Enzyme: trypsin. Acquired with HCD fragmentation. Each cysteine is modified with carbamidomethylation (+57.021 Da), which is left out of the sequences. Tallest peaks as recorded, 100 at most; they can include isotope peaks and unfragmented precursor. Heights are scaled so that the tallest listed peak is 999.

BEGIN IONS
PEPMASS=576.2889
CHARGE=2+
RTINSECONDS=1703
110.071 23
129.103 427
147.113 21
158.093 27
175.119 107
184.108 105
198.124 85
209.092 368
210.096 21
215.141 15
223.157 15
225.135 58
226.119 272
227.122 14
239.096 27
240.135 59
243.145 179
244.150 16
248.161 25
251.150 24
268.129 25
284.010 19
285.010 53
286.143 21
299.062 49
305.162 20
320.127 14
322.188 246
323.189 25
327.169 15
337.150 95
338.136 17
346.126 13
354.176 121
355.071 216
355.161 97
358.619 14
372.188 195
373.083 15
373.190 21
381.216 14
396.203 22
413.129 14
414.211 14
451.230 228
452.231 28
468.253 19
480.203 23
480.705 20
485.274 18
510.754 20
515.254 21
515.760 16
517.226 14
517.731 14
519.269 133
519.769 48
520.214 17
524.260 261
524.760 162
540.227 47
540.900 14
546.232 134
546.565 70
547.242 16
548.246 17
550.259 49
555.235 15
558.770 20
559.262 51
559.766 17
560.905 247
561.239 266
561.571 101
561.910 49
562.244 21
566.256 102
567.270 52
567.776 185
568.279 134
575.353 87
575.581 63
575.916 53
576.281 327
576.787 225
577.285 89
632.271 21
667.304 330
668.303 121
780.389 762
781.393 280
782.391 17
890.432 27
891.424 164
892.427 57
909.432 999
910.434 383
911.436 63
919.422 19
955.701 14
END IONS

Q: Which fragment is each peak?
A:
m/z 175.119: y1 +R
m/z 322.188: y2 +F
m/z 451.230: y3 +E
m/z 566.256: y4 +D
m/z 667.304: y5 +T
m/z 780.389: y6 +L
m/z 909.432: y7 +E
m/z 519.269: y8^2+ +K
m/z 243.145: b2 +NK
m/z 372.188: b3 +E
m/z 485.274: b4 +L
m/z 158.093: y1-17
m/z 305.162: y2-17
m/z 548.246: y4-18
m/z 891.424: y7-18
m/z 510.754: y8-17^2+
m/z 225.135: b2-18
m/z 226.119: b2-17
m/z 354.176: b3-18
m/z 355.161: b3-17
m/z 567.776: prec-17^2+
m/z 215.141: int. LT
m/z 346.126: int. TDE
m/z 227.122: b2-17 iso1
m/z 244.150: b2 iso1
m/z 323.189: y2 iso1
m/z 373.190: b3 iso1
m/z 452.231: y3 iso1
m/z 519.769: y8^2+ iso1
m/z 568.279: prec-17^2+ iso1
m/z 668.303: y5 iso1
m/z 781.393: y6 iso1
m/z 782.391: y6 iso2
m/z 892.427: y7-18 iso1
m/z 910.434: y7 iso1
m/z 911.436: y7 iso2

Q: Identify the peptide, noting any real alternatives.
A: NKELTDEFR (99%)

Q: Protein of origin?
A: Acyl-CoA (8-3)-desaturase (FADS1, O60427), residues 105 to 113.

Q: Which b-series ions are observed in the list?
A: b2, b3 and b4.

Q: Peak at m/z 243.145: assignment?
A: The signal at m/z 243.145 is annotated b2: the first 2 residues (NK), charge 1+.

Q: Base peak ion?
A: For m/z 909.432, the assignment is y7: the last 7 residues (ELTDEFR), charge 1+.